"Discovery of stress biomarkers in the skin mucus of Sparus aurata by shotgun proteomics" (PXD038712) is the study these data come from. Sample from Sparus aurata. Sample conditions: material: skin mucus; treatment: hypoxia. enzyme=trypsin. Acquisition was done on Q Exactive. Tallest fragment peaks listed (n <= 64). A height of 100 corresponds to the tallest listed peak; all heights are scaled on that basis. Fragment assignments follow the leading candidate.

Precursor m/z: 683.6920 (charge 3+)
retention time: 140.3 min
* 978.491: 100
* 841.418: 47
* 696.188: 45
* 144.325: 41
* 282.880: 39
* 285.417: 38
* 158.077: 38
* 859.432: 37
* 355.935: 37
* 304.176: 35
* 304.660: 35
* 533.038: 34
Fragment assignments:
- 978.49: y8
- 304.18: b2 +RF
- 859.43: b7
- 841.42: b7-H2O
Match: RFPELESLVPDSLDYIR
Probability: 60%
Other contenders: other (confidence 40%)
Observed mass: 2048.054 Da